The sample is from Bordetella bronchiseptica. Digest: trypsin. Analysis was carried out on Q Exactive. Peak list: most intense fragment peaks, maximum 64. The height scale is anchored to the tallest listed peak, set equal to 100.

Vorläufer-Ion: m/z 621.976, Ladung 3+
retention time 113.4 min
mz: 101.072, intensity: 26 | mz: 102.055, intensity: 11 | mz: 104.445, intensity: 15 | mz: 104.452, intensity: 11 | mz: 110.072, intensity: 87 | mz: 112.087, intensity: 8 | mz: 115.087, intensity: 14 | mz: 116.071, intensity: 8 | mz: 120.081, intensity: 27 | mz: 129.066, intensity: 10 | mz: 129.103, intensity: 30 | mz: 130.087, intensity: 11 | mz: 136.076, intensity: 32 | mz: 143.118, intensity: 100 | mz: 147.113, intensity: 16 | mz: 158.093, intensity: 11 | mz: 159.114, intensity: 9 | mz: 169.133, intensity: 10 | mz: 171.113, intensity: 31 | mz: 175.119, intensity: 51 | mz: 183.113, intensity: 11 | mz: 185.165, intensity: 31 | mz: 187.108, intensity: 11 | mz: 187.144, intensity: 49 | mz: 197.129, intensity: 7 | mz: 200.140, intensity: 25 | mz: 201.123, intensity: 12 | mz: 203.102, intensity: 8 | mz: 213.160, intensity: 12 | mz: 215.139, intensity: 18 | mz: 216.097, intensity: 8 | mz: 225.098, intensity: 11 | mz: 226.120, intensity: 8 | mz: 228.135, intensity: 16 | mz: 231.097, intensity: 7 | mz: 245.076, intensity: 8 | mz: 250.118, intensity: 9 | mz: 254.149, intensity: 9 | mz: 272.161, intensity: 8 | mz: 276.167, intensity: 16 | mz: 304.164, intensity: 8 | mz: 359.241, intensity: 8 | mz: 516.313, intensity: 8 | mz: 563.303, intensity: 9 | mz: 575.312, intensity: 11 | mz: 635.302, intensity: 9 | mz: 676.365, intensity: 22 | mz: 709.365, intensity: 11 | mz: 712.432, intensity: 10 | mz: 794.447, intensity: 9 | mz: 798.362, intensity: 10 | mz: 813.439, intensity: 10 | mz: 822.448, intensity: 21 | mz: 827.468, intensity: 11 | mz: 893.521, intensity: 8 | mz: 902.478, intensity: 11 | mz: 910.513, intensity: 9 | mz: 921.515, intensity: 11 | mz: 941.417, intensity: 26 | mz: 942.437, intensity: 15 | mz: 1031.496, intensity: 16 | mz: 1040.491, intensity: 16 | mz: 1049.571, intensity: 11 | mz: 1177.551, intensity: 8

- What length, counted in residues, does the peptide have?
  16 residues.

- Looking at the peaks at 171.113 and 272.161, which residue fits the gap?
  Delta = 101.048; match: threonine (T) (residue mass 101.048).

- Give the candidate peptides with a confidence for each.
  GITINTSHVE[Methyl]YETETR (very likely)

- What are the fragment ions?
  [(102.055, "immonium E"), (110.072, "immonium H"), (112.087, "immonium R-NH3"), (136.076, "immonium Y"), (143.118, "a2"), (158.093, "y1-NH3"), (171.113, "b2"), (175.119, "y1"), (254.149, "b3-H2O"), (272.161, "b3"), (276.167, "y2"), (635.302, "y5"), (798.362, "y6"), (941.417, "y7"), (1040.491, "y8"), (1177.551, "y9")]